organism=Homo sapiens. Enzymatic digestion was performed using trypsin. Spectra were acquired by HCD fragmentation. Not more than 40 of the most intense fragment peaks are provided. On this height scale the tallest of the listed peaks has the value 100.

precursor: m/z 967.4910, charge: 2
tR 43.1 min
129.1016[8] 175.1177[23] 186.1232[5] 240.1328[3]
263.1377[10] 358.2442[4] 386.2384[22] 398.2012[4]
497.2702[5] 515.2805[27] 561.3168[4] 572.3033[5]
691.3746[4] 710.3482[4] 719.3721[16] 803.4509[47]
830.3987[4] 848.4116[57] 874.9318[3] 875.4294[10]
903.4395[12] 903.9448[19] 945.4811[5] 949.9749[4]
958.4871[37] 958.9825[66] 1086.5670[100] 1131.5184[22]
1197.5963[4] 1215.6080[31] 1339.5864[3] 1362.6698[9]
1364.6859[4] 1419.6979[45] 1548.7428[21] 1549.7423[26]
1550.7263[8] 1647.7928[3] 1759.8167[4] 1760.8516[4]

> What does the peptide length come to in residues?
17 amino acid residues.

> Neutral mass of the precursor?
It is 1932.967 Da, since (m/z − 1.00728) × 2 gives that value.

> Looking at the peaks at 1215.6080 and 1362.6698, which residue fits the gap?
The step is 147.0618; phenylalanine (F) has residue mass 147.0684 and matches it.

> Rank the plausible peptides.
KGTVEGFEPADNKC(cam)LLR
Certainty: firm

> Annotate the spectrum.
{"175.1177": "y1", "186.1232": "b2", "358.2442": "a4", "386.2384": "b4", "497.2702": "b5-H2O", "515.2805": "b5", "561.3168": "y4", "572.3033": "b6", "691.3746": "a7", "710.3482": "y12^2+", "719.3721": "b7", "803.4509": "y6", "830.3987": "b8-H2O", "848.4116": "b8", "874.9318": "y15^2+", "903.4395": "y16^2+", "903.9448": "y16^2+ M+1", "958.4871": "precursor-H2O^2+", "958.9825": "precursor-NH3^2+", "1086.5670": "y9", "1131.5184": "b11", "1197.5963": "y10-H2O", "1215.6080": "y10", "1362.6698": "y11", "1419.6979": "y12", "1548.7428": "y13", "1549.7423": "y13 M+1", "1647.7928": "y14"}

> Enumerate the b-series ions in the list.
b2, b4, b5, b6, b7, b8 and b11.